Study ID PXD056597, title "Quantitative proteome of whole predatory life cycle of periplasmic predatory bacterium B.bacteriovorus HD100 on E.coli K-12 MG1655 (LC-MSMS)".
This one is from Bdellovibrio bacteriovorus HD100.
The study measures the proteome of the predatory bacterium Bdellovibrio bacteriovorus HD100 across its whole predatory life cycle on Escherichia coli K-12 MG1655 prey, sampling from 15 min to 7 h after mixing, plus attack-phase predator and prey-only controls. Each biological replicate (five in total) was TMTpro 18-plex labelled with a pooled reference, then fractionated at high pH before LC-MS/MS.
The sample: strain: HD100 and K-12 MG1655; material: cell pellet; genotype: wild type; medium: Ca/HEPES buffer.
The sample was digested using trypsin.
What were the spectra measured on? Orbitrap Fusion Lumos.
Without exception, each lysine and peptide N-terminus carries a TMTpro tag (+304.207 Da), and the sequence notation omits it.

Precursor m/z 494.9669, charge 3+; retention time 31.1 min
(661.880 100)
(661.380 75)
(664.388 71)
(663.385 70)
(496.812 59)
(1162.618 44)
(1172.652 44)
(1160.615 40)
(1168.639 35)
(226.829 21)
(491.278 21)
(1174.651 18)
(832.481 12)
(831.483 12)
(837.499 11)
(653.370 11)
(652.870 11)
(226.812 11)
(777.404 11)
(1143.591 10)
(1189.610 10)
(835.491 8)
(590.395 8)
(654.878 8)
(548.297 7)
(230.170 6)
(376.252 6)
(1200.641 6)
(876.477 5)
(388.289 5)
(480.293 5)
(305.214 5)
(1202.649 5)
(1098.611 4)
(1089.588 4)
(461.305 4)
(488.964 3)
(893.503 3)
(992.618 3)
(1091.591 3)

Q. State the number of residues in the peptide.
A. 8 residues long.

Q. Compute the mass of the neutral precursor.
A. Take the m/z, subtract 1.00728, multiply what remains by 3, and you get 1481.879 Da.

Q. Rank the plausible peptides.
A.
1. ADGTQVKR (confident, 99%)

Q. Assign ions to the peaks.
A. y6 at 992.618 | y6 2+ at 496.812 | b1 +A at 376.252 | b2 +D at 491.278 | b3 +G at 548.297 | b5 +TQ at 777.404 | b6 +V at 876.477 | y2-NH3 at 590.395 | precursor-H2O 3+ at 488.964 | whole tag at 305.214

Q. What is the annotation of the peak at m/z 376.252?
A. At m/z 376.252: b1, corresponding to the first residue (A), charge 1+.

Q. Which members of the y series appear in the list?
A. y6.

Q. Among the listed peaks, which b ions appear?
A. b1, b2, b3, b5 and b6.